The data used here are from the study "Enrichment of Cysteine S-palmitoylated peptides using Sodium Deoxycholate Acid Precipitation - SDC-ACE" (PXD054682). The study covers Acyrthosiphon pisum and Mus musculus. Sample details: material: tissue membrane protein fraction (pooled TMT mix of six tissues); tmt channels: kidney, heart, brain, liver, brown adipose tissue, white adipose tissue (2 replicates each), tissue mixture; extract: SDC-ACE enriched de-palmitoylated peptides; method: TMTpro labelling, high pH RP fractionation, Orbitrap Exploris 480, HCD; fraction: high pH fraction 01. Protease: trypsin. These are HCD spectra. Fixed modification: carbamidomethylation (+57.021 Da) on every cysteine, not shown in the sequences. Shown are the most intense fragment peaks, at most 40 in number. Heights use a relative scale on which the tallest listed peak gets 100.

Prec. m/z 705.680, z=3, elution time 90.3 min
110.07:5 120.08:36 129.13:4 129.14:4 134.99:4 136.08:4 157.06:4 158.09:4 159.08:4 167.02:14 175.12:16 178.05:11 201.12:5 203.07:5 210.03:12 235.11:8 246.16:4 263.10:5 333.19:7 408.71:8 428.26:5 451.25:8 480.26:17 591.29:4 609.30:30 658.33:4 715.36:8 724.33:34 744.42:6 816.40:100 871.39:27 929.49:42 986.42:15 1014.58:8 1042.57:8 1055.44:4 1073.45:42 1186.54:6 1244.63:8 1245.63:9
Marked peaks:
175.12: y1 +R
246.16: y2 +A
333.19: y3 +S
480.26: y4 +F
609.30: y5 +E
724.33: y6 +D
871.39: y7 +F
986.42: y8 +D
1073.45: y9 +S
1186.54: y10 +L
159.08: b2 +TG
428.26: b4 +LR
816.40: b7 +ICD
408.71: b7++
929.49: b8 +L
1042.57: b9 +L
1244.63: b11 +SD
158.09: y1-NH3
591.29: y5-H2O
1055.44: y9-H2O
1014.58: a9
201.12: internal LS
203.07: internal SD
235.11: internal FS
263.10: internal DF
120.08: immonium F
1245.63: b11 isotope
Candidate sequences:
#1 TGLRICDLLSDFDEFSAR	0.99
Molecular formula: C91H143N25O31S | Theoretical neutral mass: 2114.0103 Da | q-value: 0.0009 | Neutral mass: 2114.018 Da | Residues the ladder does not order: T1-G2, L3-R4, I5-D7